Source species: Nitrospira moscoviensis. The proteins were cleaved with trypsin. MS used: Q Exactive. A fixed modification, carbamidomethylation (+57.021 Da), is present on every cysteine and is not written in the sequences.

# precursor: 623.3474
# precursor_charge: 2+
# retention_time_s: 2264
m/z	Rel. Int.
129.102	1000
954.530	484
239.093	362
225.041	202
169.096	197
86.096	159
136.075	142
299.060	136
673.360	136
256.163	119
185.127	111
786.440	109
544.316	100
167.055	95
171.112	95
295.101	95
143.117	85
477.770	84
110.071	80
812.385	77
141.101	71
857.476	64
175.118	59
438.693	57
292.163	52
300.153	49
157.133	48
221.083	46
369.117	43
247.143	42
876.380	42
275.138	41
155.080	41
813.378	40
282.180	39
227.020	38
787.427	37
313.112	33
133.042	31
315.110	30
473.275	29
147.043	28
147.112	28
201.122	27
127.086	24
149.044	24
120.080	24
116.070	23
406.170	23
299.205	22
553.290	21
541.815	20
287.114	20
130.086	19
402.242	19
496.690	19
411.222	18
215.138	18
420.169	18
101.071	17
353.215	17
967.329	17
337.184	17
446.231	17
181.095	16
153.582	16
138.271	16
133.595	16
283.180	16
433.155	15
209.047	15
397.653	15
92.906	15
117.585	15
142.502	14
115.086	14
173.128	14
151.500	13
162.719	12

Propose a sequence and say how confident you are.
YKPAIEAALNR
Probability: 99%

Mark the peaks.
175.118 is y1, 402.242 is y3, 473.275 is y4, 544.316 is y5, 673.360 is y6, 337.184 is y6++, 786.440 is y7, 857.476 is y8, 954.530 is y9, 477.770 is y9++, 541.815 is y10++, 292.163 is b2, 275.138 is b2-NH3, 256.163 is AAL internal, 282.180 is PAI internal, 411.222 is PAIE internal, 553.290 is PAIEAA internal, 86.096 is imm L/I, 136.075 is imm Y

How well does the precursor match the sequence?
The theoretical value, m/z 623.3511, yields a relative error of -6.0 ppm.